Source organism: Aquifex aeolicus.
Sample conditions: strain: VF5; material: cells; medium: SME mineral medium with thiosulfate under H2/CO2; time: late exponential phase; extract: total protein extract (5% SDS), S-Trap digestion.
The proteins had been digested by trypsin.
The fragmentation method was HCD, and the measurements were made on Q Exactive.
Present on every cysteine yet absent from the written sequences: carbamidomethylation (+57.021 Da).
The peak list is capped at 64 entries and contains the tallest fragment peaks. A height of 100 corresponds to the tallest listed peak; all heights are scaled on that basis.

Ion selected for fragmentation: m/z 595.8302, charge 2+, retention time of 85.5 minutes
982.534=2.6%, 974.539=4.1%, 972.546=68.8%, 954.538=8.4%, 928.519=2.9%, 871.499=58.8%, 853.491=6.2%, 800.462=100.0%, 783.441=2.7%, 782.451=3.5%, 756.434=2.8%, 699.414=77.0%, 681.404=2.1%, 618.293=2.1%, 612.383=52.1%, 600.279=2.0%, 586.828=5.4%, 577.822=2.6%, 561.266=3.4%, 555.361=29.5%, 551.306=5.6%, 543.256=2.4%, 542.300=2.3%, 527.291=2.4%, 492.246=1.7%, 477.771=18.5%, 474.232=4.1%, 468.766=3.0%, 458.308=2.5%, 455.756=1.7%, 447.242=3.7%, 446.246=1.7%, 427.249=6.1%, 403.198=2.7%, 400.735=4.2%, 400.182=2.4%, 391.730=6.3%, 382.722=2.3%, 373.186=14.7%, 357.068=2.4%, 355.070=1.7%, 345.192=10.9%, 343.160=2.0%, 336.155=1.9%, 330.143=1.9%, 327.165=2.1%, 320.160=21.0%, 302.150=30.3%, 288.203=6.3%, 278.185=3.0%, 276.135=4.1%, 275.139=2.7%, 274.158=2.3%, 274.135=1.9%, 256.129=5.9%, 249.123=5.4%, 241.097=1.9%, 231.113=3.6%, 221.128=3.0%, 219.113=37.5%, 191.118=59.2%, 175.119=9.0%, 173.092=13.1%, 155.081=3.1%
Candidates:
1) AFTATSGPGLLR | 99%
Modified residues: none; Chemical formula: C53H87N15O16; Intensity explained: 89%; Bond coverage: 9 of 11; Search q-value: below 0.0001; Protein match: Ferredoxin oxidoreductase alpha subunit (forA2, O67229); Position in protein: 91-102; Organism: Aquifex aeolicus; Precursor neutral mass: 1189.646 Da
Assigned peaks:
y1	175.119
y2	288.203
y4	458.308
y5	555.361
y6	612.383
y7	699.414
y8	800.462
y8^2	400.735
y9	871.499
y10	972.546
b2	219.113
b3	320.160
b5	492.246
y7-18	681.404
y8-18	782.451
y8-17	783.441
y8-18^2	391.730
y9-18	853.491
y9-18^2	427.249
y10-18	954.538
y10-18^2	477.771
y11-18^2	551.306
b3-18	302.150
b4-18	373.186
b5-18	474.232
b6-18	561.266
b7-18	618.293
a2	191.118
precursor-18^2	586.828
internal-GP	155.081
internal-TA	173.092
internal-FT-28	221.128
internal-FT-18	231.113
internal-FT	249.123
internal-TSGP	343.160